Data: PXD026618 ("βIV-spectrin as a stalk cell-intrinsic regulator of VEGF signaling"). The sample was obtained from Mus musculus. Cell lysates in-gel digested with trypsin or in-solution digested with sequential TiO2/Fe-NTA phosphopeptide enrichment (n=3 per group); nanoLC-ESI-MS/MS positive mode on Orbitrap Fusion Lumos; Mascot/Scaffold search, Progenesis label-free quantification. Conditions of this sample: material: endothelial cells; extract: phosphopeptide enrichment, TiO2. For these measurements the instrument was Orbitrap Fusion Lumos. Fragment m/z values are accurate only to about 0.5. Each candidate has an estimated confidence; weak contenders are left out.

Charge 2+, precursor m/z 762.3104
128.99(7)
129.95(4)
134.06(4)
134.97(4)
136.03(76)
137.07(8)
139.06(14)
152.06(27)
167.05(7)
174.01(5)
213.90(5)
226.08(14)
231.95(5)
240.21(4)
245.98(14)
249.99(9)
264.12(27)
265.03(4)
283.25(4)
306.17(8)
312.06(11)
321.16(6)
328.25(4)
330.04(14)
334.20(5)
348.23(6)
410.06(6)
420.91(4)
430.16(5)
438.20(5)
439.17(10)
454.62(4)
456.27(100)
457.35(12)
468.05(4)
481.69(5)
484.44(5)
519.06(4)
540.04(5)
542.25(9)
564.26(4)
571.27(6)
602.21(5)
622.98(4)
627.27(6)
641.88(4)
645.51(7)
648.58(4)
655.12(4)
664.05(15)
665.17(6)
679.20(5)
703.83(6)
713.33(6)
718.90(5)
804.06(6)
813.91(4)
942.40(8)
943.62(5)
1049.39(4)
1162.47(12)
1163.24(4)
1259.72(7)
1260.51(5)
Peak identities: 456.27 is y4, 571.27 is y5 +D, 942.40 is y9, 1162.47 is y11 +GY, 1259.72 is y12 +P, 438.20 is y4-H2O, 439.17 is y4-NH3, 167.05 is b2-H3PO4, 264.12 is b3-H3PO4, 321.16 is b4-H3PO4, 564.26 is b5-H2O, 334.20 is a3, 136.03 is immonium Y, 457.35 is y4 13C
Proposed sequence: S(ph)PPGYGAQDDPPSR
Reliability: 99%
Mods: phosphorylation on S1; Theoretical neutral mass: 1522.6090 Da; Matched intensity: 47%; From protein: Transcription factor SOX-18 (Sox18, P43680); Taxon: Mus musculus; Precursor neutral mass: 1522.606 Da